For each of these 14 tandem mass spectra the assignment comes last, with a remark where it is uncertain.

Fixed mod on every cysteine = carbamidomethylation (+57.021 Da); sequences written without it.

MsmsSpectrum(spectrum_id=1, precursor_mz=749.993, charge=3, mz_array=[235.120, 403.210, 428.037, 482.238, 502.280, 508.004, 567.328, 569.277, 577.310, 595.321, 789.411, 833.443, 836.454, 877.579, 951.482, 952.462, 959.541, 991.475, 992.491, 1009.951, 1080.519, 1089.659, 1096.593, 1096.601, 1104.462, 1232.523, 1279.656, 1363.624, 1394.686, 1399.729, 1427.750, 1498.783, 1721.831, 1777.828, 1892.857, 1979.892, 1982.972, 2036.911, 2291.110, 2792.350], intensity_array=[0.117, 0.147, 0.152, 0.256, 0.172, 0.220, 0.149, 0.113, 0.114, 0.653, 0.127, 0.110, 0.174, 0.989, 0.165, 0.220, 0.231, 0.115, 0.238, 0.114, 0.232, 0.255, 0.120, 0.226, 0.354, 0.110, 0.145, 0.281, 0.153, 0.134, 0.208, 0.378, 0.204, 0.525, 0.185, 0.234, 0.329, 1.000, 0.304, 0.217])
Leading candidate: IGS[Phospho]DGSQEDAKEDGFGSEVIK
Certainty: 50%
Lower-ranked matches: IGSDGS[Phospho]QEDAKEDGFGSEVIK (prob. 35%)
Neutral mass: 2246.957 Da
Annotated peaks under the best match:
- y8, 836.454
- y9, 951.482
- y10, 1080.519
- y12, 1279.656
- y13, 1394.686
- y17-H2O, 1777.828
- y18-H2O, 1892.857
- y19-H3PO4, 1979.892
- y20-H3PO4, 2036.911

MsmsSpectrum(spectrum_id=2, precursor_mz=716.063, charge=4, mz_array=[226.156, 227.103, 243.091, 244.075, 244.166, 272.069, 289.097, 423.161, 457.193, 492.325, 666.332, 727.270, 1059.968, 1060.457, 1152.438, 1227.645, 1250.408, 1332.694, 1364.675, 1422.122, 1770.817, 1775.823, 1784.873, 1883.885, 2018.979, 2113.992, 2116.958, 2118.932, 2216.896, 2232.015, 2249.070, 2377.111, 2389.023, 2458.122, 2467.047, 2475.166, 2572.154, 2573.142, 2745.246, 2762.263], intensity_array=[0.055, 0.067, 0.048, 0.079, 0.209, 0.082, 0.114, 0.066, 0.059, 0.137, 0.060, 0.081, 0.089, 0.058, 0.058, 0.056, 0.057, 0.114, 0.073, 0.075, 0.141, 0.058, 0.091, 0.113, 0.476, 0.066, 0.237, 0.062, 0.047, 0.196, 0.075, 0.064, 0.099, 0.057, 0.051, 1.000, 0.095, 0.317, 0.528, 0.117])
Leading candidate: QCPETEPHDTKEENS[Phospho]RDLEELPK
Certainty: 30%
Lower-ranked matches: QCPETEPHDT[Phospho]KEENSRDLEELPK (prob. 25%); other (prob. 45%)
Neutral mass: 2860.223 Da
Annotated peaks under the best match:
- y2, 244.166
- y17, 2116.958
- y21, 2573.142
- b2, 289.097
- y2-H2O, 226.156
- y15-H3PO4, 1784.873
- y17-H3PO4, 2018.979
- y19-H3PO4, 2249.070
- y20-H2O, 2458.122
- y21-H3PO4, 2475.166
- b2-NH3, 272.069
- b6-H2O, 727.270
- internal-PE, 227.103
- internal-PETE, 457.193

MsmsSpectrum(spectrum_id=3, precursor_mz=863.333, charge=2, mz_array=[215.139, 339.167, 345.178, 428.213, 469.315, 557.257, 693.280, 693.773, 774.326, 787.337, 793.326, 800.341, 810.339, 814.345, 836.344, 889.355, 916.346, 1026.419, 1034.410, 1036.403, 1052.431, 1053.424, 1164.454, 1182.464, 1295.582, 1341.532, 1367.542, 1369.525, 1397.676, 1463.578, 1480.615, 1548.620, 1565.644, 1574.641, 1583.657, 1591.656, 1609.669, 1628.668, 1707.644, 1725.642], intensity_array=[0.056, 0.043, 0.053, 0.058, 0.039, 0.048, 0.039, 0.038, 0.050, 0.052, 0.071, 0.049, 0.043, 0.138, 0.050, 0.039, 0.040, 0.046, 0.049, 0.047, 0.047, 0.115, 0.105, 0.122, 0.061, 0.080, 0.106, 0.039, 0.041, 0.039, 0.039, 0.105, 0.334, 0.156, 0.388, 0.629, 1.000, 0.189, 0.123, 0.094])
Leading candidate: ELNSNHDGADETS[Phospho]EK
Certainty: 80%
Lower-ranked matches: ELNSNHDGADET[Phospho]SEK (prob. 5%)
Neutral mass: 1724.651 Da
Annotated peaks under the best match:
- y8, 916.346
- b7, 810.339
- b10, 1053.424
- b11, 1182.464
- y3-H3PO4, 345.178
- y13-H3PO4++, 693.280
- b3-H2O, 339.167
- b7-NH3, 793.326
- b10-NH3, 1036.403
- b11-H2O, 1164.454
- a2, 215.139
- prec-H3PO4++, 814.345

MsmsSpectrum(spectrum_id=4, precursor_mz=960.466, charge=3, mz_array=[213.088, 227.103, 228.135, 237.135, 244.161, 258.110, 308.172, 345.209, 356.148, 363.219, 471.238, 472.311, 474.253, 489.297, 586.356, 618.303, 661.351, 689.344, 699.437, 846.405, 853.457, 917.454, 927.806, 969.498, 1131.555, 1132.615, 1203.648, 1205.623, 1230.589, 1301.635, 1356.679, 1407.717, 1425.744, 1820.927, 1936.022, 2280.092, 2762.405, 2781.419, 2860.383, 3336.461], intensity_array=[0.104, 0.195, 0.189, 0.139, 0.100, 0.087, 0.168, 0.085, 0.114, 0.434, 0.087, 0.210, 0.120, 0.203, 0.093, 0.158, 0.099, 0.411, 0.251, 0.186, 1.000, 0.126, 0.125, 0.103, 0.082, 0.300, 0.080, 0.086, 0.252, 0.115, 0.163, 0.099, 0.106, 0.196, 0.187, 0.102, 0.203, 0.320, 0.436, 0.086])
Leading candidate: ETAAGGLTLKEERS[Phospho]PQTLAPVGEDAMK
Certainty: 50%
Lower-ranked matches: ETAAGGLT[Phospho]LKEERSPQTLAPVGEDAMK (prob. 5%); other (prob. 45%)
Neutral mass: 2878.376 Da
Annotated peaks under the best match:
- y8, 846.405
- y9, 917.454
- y11, 1131.555
- y13, 1356.679
- y20, 2280.092
- b25++, 1301.635
- b2-H2O, 213.088
- b14-H3PO4, 1425.744
- b19-H3PO4, 1936.022
- prec-H3PO4+++, 927.806

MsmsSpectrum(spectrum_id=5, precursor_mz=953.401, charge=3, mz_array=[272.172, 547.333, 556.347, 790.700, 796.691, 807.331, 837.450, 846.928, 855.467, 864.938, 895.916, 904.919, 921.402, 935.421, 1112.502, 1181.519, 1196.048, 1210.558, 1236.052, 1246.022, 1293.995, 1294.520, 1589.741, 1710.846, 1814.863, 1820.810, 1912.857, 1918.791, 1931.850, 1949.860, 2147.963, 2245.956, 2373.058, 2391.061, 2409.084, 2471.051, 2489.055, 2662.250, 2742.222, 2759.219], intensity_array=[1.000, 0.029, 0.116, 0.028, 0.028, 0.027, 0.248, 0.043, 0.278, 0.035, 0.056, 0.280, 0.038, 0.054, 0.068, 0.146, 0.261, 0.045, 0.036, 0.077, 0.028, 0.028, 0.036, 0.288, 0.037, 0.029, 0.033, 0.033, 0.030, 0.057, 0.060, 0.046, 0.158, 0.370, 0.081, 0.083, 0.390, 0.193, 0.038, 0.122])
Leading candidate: SESGTDLREHS[Phospho]PSES[Phospho]EKEVVGADPR
Certainty: 25%
Lower-ranked matches: SESGTDLREHS[Phospho]PS[Phospho]ESEKEVVGADPR (prob. 20%); SESGTDLREHSPS[Phospho]ES[Phospho]EKEVVGADPR (prob. 5%); other (prob. 50%)
Neutral mass: 2857.181 Da
Annotated peaks under the best match:
- y2, 272.172
- b10, 1112.502
- b23++, 1293.995
- b11-H3PO4, 1181.519
- b17-H3PO4, 1918.791
- b20-H3PO4, 2245.956
- b23-H3PO4, 2489.055

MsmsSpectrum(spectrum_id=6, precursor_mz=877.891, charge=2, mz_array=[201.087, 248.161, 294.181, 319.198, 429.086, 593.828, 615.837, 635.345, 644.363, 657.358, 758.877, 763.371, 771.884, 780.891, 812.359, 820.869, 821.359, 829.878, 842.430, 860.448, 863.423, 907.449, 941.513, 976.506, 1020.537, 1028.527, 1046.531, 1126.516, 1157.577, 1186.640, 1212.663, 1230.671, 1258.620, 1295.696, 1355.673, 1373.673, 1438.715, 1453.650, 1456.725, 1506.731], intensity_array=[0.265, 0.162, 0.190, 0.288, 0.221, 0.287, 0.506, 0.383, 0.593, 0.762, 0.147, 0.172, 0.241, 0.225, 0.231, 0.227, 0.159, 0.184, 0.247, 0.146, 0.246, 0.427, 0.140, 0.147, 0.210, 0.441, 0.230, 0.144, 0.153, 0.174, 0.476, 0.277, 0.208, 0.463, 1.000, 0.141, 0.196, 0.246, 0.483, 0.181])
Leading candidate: AETPTES[Phospho]VSEPEVATK
Certainty: 50%
Lower-ranked matches: AETPTESVS[Phospho]EPEVATK (prob. 45%)
Neutral mass: 1753.767 Da
Annotated peaks under the best match:
- y2, 248.161
- y3, 319.198
- y6, 644.363
- y8, 860.448
- y10, 1126.516
- y13, 1453.650
- b2, 201.087
- y8-H2O, 842.430
- y10-H3PO4, 1028.527
- y11-H3PO4, 1157.577
- y12-H3PO4, 1258.620
- y13-H3PO4, 1355.673
- y14-H3PO4, 1456.725

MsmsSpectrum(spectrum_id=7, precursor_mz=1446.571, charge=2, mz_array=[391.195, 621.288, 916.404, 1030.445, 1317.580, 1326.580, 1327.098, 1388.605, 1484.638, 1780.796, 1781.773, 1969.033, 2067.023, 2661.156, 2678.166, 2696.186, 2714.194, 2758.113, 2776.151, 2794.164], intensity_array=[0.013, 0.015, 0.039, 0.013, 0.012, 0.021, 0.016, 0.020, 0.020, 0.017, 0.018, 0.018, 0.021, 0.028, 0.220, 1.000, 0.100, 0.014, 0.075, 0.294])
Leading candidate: RGPNYTSGYGTNSELS[Phospho]NPS[Phospho]ETESER
Certainty: 45%
Lower-ranked matches: other (prob. 55%)
Neutral mass: 2891.127 Da
Annotated peaks:
- y3, 391.195
- y5, 621.288
- b14, 1484.638
- y8-H3PO4, 916.404
- y9-H3PO4, 1030.445
- b17-H3PO4, 1780.796

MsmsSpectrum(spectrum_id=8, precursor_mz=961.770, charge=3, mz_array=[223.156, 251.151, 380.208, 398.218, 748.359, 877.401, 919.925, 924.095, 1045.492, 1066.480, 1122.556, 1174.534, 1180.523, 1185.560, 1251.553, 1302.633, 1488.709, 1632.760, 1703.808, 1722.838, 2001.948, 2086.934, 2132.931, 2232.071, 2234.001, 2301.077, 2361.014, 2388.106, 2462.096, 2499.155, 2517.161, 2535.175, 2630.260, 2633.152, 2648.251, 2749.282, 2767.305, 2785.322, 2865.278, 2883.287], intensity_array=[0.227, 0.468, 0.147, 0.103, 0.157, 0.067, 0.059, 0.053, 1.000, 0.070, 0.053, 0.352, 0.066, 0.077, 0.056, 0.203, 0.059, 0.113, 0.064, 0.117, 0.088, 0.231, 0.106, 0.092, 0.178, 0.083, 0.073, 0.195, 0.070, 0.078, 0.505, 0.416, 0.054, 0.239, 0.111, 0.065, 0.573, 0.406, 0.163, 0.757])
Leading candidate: HLFSS[Phospho]TENLAAGSWKEPAEGGGLSSDR
Certainty: 40%
Lower-ranked matches: HLFSST[Phospho]ENLAAGSWKEPAEGGGLSSDR (prob. 40%); HLFS[Phospho]STENLAAGSWKEPAEGGGLSSDR (prob. 20%)
Neutral mass: 2882.288 Da
Annotated peaks under the best match:
- y8, 748.359
- y9, 877.401
- y11, 1045.492
- y12, 1174.534
- y13, 1302.633
- y14, 1488.709
- y16, 1632.760
- y17, 1703.808
- y20, 2001.948
- y22, 2232.071
- y25, 2633.152
- b2, 251.151
- b3, 398.218
- b11, 1251.553
- y23-H3PO4, 2301.077
- y24-H3PO4, 2388.106
- y25-H3PO4, 2535.175
- y26-H3PO4, 2648.251
- b3-H2O, 380.208
- a2, 223.156
- prec, 2883.287

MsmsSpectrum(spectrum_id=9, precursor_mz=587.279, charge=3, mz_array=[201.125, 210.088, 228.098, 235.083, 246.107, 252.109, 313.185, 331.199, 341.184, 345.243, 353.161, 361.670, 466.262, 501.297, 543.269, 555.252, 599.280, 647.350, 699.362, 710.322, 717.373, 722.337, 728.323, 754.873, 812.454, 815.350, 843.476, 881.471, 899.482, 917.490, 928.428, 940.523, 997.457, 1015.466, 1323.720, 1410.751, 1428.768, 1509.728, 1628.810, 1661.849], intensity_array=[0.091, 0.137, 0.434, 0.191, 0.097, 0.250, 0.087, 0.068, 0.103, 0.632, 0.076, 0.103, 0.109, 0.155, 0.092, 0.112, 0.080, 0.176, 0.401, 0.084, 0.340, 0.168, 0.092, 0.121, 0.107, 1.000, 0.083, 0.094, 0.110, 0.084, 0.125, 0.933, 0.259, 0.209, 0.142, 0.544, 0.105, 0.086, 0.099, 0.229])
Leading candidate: NHSGSRT[Phospho]PPVALNSSR
Certainty: 35%
Lower-ranked matches: NHSGS[Phospho]RTPPVALNSSR (prob. 25%); NHS[Phospho]GSRTPPVALNSSR (prob. 25%)
Neutral mass: 1758.815 Da
Annotated peaks under the best match:
- y6, 647.350
- y8, 843.476
- y9, 940.523
- y14++, 754.873
- b2, 252.109
- y13-H3PO4, 1323.720
- y14-H3PO4, 1410.751
- b2-NH3, 235.083
- b7-H3PO4, 722.337
- b7-H3PO4++, 361.670

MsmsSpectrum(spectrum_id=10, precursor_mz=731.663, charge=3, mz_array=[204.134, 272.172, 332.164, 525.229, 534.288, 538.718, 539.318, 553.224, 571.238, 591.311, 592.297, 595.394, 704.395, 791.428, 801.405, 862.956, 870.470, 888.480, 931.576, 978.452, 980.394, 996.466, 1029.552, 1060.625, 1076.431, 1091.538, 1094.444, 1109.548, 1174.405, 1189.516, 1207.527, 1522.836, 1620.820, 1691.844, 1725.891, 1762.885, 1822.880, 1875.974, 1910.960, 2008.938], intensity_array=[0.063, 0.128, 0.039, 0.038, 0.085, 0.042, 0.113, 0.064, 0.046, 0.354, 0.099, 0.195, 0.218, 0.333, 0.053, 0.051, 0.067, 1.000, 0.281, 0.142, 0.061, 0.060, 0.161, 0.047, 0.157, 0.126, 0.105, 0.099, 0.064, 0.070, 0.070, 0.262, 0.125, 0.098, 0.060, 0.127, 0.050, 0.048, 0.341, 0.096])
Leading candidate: EDS[Phospho]ASVKS[Phospho]LDLPSIGGSSVGK
Certainty: 45%
Lower-ranked matches: EDSAS[Phospho]VKS[Phospho]LDLPSIGGSSVGK (prob. 40%); other (prob. 15%)
Neutral mass: 2191.967 Da
Annotated peaks under the best match:
- y2, 204.134
- y6, 534.288
- y7, 591.311
- y8, 704.395
- y9, 791.428
- y10, 888.480
- y10-H2O, 870.470
- b6-H3PO4, 571.238
- b10-H3PO4, 1094.444
- b10-H2O, 1174.405
- b11-H3PO4, 1207.527

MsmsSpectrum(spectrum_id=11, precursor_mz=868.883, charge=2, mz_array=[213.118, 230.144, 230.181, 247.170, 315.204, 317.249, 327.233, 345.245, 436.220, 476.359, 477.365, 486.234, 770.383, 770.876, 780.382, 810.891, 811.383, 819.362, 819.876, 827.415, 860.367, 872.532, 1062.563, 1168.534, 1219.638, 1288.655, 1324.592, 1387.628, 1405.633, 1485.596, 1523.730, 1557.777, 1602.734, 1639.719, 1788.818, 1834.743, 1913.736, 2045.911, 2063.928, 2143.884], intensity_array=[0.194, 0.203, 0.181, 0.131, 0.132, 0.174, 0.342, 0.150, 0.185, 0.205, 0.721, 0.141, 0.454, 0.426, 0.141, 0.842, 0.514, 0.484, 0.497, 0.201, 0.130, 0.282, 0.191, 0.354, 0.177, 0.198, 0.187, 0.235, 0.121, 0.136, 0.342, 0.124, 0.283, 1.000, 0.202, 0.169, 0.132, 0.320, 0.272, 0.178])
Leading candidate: RVNNGNTAPEDSS[Phospho]PAK
Certainty: 40%
Lower-ranked matches: RVNNGNTAPEDS[Phospho]SPAK (prob. 20%); other (prob. 40%)
Neutral mass: 1735.751 Da
Annotated peaks under the best match:
- y3, 315.204
- b8, 827.415
- b11, 1168.534
- b13-H3PO4, 1324.592
- prec-NH3++, 860.367

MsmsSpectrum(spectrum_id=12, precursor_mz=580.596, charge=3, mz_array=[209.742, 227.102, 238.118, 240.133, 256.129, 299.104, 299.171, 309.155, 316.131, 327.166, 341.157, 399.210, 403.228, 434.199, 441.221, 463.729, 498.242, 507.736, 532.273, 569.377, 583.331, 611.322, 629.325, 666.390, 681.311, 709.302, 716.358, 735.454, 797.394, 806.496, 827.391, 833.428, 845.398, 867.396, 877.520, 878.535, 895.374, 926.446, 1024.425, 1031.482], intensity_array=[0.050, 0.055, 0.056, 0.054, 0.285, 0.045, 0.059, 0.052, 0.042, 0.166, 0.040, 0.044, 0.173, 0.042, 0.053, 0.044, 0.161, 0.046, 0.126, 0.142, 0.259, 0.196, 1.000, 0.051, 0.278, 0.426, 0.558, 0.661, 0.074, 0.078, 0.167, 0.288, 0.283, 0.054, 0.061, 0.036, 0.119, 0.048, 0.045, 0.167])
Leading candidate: TRNS[Phospho]GIWESPELDR
Certainty: 70%
Lower-ranked matches: T[Phospho]RNSGIWESPELDR (prob. 25%)
Neutral mass: 1738.766 Da
Annotated peaks under the best match:
- y3, 403.228
- y4, 532.273
- y5, 629.325
- y6, 716.358
- y7, 845.398
- y8, 1031.482
- b6, 709.302
- b7, 895.374
- b8, 1024.425
- y7-H2O, 827.391
- b4-H3PO4, 441.221
- b5-H3PO4, 498.242
- b6-H3PO4, 611.322
- b7-H3PO4++, 399.210
- b8-H3PO4, 926.446
- b8-H3PO4++, 463.729
- a6, 681.311
- internal-PE, 227.102
- internal-WE, 316.131

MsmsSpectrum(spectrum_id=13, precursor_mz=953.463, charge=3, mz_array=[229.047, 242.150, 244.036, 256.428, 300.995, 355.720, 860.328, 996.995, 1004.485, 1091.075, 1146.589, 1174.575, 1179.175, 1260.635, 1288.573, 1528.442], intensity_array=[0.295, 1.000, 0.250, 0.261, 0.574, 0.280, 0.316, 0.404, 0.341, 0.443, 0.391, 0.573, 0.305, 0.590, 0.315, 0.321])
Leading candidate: LQLQGLDLS[Phospho]SRS[Phospho]LLGIDTEDAIQGR
Certainty: 20%
Lower-ranked matches: LQLQGLDLSS[Phospho]RS[Phospho]LLGIDTEDAIQGR (prob. 20%); LQLQGLDLS[Phospho]S[Phospho]RSLLGIDTEDAIQGR (prob. 15%); other (prob. 45%)
Neutral mass: 2857.367 Da
Annotated peaks under the best match:
- y11, 1174.575
- b2, 242.150
- y18-H3PO4++, 996.995

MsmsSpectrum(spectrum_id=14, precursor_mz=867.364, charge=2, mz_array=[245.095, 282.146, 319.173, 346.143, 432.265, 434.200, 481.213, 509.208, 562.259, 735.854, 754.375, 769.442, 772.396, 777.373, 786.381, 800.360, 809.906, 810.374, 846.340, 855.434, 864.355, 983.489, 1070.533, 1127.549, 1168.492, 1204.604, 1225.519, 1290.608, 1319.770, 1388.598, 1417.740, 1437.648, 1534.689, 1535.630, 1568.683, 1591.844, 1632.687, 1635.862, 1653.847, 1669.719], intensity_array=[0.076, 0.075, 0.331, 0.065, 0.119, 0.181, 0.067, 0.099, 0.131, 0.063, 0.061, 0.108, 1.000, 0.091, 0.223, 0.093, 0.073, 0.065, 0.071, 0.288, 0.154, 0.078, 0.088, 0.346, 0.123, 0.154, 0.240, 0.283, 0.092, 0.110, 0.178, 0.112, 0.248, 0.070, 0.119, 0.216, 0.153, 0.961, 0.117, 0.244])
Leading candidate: TPM[Oxidation]YGSQT[Phospho]PLQDGSR
Certainty: 98%
Lower-ranked matches: -
Bonds covered: 9 of 14 | Neutral mass: 1732.713 Da
Annotated peaks:
- y3, 319.173
- y4, 434.200
- y5, 562.259
- y7, 772.396
- y10, 1168.492
- y11, 1225.519
- y12, 1388.598
- y13, 1535.630
- y14, 1632.687
- b3, 346.143
- b4, 509.208
- y8-H3PO4, 855.434
- y9-H3PO4, 983.489
- y10-H3PO4, 1070.533
- y11-H3PO4, 1127.549
- y12-H3PO4, 1290.608
- y13-H3PO4, 1437.648
- y14-H3PO4, 1534.689
- y14-CH4SO, 1568.683
- b3-CH4SO, 282.146
- b8-H3PO4, 864.355
- a4, 481.213
- internal-PM[Oxidation], 245.095

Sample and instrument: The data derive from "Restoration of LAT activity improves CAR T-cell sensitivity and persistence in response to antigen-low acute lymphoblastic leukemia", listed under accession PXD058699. Species: Homo sapiens. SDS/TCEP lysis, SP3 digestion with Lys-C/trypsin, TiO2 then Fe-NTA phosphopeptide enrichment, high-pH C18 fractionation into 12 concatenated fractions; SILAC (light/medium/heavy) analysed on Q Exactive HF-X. Digest: trypsin. The mass spectrometer used for acquisition was Q Exactive HF-X. Where isotope peaks gave a fragment's charge, it was converted to its singly charged m/z.